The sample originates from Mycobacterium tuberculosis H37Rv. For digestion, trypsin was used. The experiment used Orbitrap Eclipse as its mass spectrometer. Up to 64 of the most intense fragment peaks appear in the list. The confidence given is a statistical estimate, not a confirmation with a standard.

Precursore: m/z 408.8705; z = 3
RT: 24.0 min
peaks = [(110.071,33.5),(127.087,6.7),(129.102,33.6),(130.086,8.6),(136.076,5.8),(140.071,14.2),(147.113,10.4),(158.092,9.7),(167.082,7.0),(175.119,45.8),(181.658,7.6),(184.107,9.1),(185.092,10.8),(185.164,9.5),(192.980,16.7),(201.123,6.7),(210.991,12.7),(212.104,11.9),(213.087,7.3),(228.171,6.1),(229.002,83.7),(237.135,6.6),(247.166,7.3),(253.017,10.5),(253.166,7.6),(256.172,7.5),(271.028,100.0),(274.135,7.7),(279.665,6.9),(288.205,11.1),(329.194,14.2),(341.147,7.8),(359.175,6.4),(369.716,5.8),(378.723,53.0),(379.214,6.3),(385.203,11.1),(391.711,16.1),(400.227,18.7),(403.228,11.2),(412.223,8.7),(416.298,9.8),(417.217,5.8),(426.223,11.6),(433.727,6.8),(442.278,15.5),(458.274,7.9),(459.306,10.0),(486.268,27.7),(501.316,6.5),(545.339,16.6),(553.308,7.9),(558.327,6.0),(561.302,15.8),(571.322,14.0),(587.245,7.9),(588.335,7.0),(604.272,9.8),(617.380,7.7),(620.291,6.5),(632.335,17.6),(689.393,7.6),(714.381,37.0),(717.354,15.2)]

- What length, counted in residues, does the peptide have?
  11 residues in total.

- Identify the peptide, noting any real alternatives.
  QTEPHAEAVSR (0.99)

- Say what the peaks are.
  110.071	imm(H)
158.092	y(1)-NH3
175.119	y(1)
212.104	b(2)-H2O
213.087	b(2)-NH3
341.147	b(3)-H2O
385.203	y(7)^2+
433.727	y(8)^2+
561.302	y(5)
632.335	y(6)

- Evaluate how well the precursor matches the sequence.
  Referenced to the computed m/z of 408.8704, the error is +0.2 ppm.

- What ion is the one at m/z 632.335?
  The signal at m/z 632.335 is annotated y(6): the last 6 residues (AEAVSR), charge 1+.

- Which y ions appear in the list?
  y1, y5, y6, y7 and y8.